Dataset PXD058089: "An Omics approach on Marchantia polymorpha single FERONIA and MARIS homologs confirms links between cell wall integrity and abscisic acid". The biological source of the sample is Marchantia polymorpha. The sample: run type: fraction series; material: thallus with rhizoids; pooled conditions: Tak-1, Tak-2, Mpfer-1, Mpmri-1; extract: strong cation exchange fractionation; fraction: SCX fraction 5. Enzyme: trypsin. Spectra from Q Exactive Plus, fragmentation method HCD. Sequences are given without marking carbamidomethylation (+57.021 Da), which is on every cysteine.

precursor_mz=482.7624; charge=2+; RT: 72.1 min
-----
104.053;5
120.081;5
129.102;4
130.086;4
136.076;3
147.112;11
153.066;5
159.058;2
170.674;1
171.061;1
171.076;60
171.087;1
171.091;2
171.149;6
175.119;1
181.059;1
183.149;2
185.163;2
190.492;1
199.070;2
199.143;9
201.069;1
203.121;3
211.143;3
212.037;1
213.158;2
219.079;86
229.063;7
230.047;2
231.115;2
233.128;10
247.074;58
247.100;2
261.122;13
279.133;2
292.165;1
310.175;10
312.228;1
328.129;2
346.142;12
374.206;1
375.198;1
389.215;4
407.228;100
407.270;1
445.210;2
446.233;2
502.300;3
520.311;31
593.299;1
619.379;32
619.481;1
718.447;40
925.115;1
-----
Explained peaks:
147.112  y1
310.175  y2
407.228  y3
520.311  y4
619.379  y5
718.447  y6
247.074  b2
346.142  b3
445.210  b4
129.102  y1-H2O
130.086  y1-NH3
292.165  y2-H2O
389.215  y3-H2O
502.300  y4-H2O
229.063  b2-H2O
328.129  b3-H2O
219.079  a2
171.149  internal VV-CO
183.149  internal LP-CO
185.163  internal VL-CO
199.143  internal VV
203.121  internal MV-CO
211.143  internal LP
213.158  internal VL
231.115  internal MV
233.128  internal PY-CO
261.122  internal PY
312.228  internal VVL
374.206  internal LPY
104.053  imm M
136.076  imm Y
ID: DMVVLPYK
Confidence in the match: secure, 99%
Modified residues: none | Chemical formula: C45H73N9O12S | Calculated monoisotopic mass: 963.5099 Da | Explained intensity: 82% | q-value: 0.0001 | Residues whose order the peaks leave open: D1-M2